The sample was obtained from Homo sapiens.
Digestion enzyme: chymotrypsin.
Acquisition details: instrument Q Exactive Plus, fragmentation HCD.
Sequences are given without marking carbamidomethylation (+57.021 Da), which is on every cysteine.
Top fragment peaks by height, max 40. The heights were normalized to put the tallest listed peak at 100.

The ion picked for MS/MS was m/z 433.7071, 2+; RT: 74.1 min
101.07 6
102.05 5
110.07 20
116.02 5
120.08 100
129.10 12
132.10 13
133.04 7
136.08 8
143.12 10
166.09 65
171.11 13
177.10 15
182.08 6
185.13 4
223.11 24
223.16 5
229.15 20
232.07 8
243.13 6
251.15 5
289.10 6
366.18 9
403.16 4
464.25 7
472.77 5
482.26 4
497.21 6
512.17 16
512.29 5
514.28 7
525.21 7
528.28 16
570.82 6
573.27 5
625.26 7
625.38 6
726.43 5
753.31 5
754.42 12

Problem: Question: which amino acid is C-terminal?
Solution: Phenylalanine [F].

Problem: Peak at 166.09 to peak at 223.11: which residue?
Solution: The residue mass of glycine (G) is 57.02, which matches the gap of 57.02.

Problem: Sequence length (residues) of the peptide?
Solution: Length: 8 residues.

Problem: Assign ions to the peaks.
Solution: 166.09 y1, 223.11 y2, 171.11 b2, 573.27 b5, 143.12 a2, 185.13 internal-AL, 232.07 internal-CA, 243.13 internal-LE, 289.10 internal-CAG, 403.16 internal-LEC, 102.05 imm(E), 120.08 imm(F), 133.04 imm(C(cam))

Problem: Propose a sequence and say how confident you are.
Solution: {"VALECAGF": "near certain"}

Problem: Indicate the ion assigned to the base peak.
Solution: It is imm(F) at m/z 120.08: the immonium ion of phenylalanine.

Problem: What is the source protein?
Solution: Thioredoxin reductase 2, mitochondrial (TXNRD2, Q9NNW7), residues 229 to 236 (shared; other genes: 2).

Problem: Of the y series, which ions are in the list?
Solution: y1 and y2.

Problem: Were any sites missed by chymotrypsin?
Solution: No cut occurred after L3, so the count is 1.